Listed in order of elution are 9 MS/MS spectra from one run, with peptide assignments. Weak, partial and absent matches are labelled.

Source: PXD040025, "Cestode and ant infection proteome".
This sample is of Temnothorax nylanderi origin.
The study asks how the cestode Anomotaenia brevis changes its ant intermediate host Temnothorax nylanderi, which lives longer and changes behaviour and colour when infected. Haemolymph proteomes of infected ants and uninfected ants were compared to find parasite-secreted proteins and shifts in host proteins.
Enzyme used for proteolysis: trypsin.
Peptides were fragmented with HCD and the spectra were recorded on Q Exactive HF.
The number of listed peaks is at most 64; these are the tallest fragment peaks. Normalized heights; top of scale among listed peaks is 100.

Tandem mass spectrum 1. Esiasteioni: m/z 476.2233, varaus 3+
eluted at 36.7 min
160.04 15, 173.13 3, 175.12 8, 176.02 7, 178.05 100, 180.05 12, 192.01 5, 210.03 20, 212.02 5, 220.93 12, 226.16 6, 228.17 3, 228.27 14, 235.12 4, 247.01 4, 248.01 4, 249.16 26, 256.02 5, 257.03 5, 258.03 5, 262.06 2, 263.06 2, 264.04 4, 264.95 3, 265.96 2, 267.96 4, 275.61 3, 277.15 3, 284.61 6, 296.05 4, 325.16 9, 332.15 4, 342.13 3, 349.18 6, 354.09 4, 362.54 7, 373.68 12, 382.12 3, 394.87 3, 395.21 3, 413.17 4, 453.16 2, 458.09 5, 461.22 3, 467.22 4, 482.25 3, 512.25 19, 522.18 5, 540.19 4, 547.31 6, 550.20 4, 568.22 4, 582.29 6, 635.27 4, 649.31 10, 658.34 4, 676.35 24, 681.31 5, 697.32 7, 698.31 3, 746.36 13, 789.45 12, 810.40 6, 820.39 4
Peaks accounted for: 175.12 y1 | 349.18 y3 | 512.25 y4 | 649.31 y5 | 325.16 y5^2 | 746.36 y6 | 373.68 y6^2 | 394.87 y10^3 | 382.12 b3 | 568.22 b5 | 284.61 b5^2 | 681.31 b6 | 550.20 b5-18 | 275.61 b5-18^2
Sequences that fit:
- M(+15.99)D(-18.01)HVSIPHYSSR (confidence 55%)
- M(+15.99)DHVS(-18.01)IPHYSSR (confidence 35%)
The peaks do not settle the modification site.
Source protein: Aminopeptidase (LOC112458550, A0A6J1Q8I9)

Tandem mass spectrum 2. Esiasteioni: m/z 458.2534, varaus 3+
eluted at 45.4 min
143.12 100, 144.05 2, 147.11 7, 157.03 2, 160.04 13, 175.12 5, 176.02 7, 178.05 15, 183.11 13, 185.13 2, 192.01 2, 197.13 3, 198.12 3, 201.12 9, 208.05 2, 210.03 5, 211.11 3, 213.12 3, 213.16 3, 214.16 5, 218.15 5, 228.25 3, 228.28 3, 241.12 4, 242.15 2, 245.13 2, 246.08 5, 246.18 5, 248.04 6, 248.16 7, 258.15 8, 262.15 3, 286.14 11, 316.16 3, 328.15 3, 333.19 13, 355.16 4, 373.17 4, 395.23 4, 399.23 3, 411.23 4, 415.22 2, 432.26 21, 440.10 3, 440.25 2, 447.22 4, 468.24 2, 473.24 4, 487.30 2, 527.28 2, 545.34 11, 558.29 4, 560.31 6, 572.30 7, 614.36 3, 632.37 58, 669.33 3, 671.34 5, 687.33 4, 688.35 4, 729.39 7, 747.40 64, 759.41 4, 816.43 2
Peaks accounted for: 147.11 y1 | 218.15 y2 | 447.22 y4 | 560.31 y5 | 688.35 y6 | 473.24 b4 | 572.30 b5 | 201.12 y2-17 | 316.16 y3-17 | 671.34 y6-17
Sequences that fit:
- (+57.02)-KTDAVLQLNDAK (confidence 30%)
- KTD(+57.02)AVLQLNDAK (confidence 10%)
The peaks do not settle the modification site.

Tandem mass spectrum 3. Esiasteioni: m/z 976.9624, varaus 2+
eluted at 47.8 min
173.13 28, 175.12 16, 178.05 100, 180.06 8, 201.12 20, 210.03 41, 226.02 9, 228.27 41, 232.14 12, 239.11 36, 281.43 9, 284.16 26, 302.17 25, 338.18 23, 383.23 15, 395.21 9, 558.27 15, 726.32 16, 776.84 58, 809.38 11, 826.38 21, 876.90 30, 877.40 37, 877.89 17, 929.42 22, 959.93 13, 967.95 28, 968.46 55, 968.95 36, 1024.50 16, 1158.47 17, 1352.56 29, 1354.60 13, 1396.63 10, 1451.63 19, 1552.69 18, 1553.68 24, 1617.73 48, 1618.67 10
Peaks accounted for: 175.12 y1 | 232.14 y2 | 395.21 y3 | 558.27 y4 | 929.42 y7 | 1158.47 y9 | 1352.56 y10 | 1451.63 y11 | 726.32 y11^2 | 1552.69 y12 | 776.84 y12^2 | 826.38 y13^2 | 876.90 y14^2 | 201.12 b2 | 302.17 b3 | 1024.50 b9 | 284.16 b3-18 | 383.23 b4-18 | 173.13 a2 | 967.95 precursor-18^2 | 968.46 precursor-17^2 | 877.40 y14^2+i | 1553.68 y12+i
Sequences that fit:
- SLTVTVH(+57.02)NDNQEYYGR (confidence 75%)

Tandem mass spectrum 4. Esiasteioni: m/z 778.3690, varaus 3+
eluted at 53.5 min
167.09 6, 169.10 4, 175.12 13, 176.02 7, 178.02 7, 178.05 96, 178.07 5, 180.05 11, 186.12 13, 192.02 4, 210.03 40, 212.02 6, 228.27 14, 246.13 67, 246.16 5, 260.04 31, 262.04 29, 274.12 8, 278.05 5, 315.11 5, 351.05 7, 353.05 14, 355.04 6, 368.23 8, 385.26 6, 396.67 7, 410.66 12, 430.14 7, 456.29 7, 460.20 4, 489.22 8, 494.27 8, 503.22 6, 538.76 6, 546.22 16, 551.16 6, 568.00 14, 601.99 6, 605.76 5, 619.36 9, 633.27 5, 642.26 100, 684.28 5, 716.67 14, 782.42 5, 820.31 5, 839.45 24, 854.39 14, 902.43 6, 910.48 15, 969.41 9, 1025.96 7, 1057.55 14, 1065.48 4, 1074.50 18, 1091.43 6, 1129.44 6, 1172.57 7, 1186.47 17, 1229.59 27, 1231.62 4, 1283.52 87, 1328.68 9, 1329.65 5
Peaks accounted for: 175.12 y1 | 385.26 y3 | 456.29 y4 | 619.36 y5 | 782.42 y6 | 839.45 y7 | 910.48 y8 | 1057.55 y9 | 1172.57 y10 | 1229.59 y11 | 1328.68 y12 | 902.43 y16^2 | 1025.96 y18^2 | 1074.50 y19^2 | 716.67 y19^3 | 186.12 b2 | 503.22 b9^2 | 368.23 y3-17 | 1065.48 y19-18^2 | 169.10 b2-17
Sequences that fit:
- GKPSC(+57.02)HSGH(+57.02)VGDFAGYYAPIR (confidence 35%)
- GKPSC(+57.02)H(+57.02)SGHVGDFAGYYAPIR (confidence 35%)
The peaks do not settle the modification site.

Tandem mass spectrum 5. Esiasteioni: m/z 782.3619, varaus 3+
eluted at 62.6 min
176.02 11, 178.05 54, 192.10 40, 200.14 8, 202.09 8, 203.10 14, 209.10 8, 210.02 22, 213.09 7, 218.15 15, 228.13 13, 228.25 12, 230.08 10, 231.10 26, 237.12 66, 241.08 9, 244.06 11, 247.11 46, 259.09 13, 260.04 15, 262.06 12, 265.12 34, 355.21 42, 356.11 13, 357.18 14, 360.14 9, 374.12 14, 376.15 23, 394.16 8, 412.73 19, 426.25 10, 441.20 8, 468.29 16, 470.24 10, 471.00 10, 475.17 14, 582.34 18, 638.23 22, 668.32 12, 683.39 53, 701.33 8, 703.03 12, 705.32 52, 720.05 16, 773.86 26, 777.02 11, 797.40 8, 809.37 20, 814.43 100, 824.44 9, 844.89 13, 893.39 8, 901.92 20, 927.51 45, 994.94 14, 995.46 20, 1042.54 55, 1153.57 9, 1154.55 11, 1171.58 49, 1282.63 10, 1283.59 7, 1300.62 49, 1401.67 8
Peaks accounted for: 426.25 y4 | 582.34 y5 | 824.44 y8 | 412.73 y8^2 | 470.24 y9^2 | 705.32 y13^2 | 773.86 y14^2 | 809.37 y15^2 | 844.89 y16^2 | 901.92 y17^2 | 994.94 y18^2 | 228.13 b2 | 357.18 b3 | 893.39 y17-17^2 | 200.14 a2
Sequences that fit:
- (+43.01)-ALEWNAAHPEEDDGGQRPPGR (confidence 80%)

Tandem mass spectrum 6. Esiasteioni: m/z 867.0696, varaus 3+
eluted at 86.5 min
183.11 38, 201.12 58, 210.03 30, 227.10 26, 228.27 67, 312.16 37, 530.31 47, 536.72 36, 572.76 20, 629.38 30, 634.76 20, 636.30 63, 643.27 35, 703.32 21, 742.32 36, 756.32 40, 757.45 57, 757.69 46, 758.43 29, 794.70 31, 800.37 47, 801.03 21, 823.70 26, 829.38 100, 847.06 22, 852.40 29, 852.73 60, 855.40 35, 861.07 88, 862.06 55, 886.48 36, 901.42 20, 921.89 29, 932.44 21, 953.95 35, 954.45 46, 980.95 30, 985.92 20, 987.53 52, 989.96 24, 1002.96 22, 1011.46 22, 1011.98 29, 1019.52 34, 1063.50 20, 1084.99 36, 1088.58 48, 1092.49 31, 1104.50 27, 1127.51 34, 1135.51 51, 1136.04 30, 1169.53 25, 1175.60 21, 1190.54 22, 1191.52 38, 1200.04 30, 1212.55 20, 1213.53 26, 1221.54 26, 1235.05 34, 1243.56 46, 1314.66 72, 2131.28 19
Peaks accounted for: 530.31 y4 | 629.38 y5 | 886.48 y7 | 987.53 y8 | 1088.58 y9 | 1314.66 y11 | 1011.46 y17^2 | 1084.99 y18^2 | 1135.51 y19^2 | 1200.04 y20^2 | 800.37 y20^3 | 1243.56 y21^2 | 829.38 y21^3 | 201.12 b2 | 1002.96 y17-17^2 | 1191.52 y20-17^2 | 1235.05 y21-17^2 | 183.11 b2-18 | 312.16 b3-18 | 861.07 precursor-18^3
Sequences that fit:
- LSETFDNLNVNPETTEQVNQLR + a calcium ion in place of two protons (+37.947 Da) (site open) (confidence 90%)

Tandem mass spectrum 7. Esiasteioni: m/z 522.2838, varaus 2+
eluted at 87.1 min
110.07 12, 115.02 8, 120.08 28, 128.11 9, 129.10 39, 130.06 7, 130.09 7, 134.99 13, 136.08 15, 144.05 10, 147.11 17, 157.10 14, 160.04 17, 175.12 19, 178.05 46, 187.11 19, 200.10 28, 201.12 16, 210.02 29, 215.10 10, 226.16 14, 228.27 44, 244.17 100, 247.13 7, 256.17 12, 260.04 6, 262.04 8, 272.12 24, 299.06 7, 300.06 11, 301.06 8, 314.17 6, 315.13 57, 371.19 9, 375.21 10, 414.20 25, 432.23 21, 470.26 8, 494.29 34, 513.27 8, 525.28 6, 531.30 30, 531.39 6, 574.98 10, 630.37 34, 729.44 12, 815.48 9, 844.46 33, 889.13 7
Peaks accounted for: 147.11 y1 | 244.17 y2 | 375.21 y3 | 432.23 y4 | 531.30 y5 | 630.37 y6 | 729.44 y7 | 844.46 y8 | 200.10 b2 | 315.13 b3 | 414.20 b4 | 513.27 b5 | 129.10 y1-18 | 130.09 y1-17 | 226.16 y2-18 | 157.10 internal VG | 187.11 internal VD-28 | 215.10 internal VD | 256.17 internal VVG
Sequences that fit:
- (+43.01)-GVDVVVGMPK (confidence 90%)
Formula: C45H78N12O14S
Bonds covered: 8 of 9
Stretches of unproven order: G1-V2

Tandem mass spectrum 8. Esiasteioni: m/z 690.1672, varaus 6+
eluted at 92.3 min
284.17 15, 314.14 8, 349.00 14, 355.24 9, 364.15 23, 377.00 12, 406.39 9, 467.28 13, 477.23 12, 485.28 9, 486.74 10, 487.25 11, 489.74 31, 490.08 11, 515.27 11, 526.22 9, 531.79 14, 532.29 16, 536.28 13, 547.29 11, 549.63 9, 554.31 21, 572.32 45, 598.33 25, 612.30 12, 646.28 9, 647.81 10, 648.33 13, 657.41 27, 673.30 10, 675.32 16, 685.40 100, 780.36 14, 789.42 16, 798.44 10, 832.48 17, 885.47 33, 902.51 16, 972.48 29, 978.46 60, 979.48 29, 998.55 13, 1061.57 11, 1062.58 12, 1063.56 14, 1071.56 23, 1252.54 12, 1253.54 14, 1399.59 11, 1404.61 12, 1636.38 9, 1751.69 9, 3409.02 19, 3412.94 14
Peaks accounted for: 284.17 y2 | 780.36 y6 | 978.46 y8 | 489.74 y8^2 | 1252.54 y11 | 1399.59 y12 | 485.28 b4 | 572.32 b5 | 685.40 b6 | 832.48 b7 | 467.28 b4-18 | 554.31 b5-18 | 515.27 b9-18^2 | 657.41 a6 | 314.14 internal PTD | 364.15 internal TDF | 1253.54 y11+i
Sequences that fit:
- (+57.02)-RAVTSLFQSAVIQESGSTTHHEVDVFGGC(+57.02)PTDFSFHK (confidence 40%)

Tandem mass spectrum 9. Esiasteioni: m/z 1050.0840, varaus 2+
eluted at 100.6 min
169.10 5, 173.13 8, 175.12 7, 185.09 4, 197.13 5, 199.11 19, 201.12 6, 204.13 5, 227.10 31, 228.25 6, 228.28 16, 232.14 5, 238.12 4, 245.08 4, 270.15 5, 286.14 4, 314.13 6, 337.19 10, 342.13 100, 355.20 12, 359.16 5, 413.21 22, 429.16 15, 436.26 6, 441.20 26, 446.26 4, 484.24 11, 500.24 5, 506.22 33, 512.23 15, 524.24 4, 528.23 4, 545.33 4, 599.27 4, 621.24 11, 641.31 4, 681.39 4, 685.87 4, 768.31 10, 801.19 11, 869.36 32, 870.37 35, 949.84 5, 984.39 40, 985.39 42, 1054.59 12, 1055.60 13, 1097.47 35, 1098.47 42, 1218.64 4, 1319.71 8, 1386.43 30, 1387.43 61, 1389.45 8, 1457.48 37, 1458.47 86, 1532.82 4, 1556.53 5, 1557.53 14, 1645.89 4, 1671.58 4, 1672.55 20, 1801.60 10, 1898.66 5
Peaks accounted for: 204.13 y2 | 446.26 y4 | 545.33 y5 | 1054.59 y10 | 197.13 b2 | 355.20 b4 | 681.39 b7 | 337.19 b4-18 | 436.26 b5-18 | 1055.60 y10+i
Sequences that fit:
- VPASVLNVTYPNNLAVEIGK picked at isotope +1 (confidence 80%)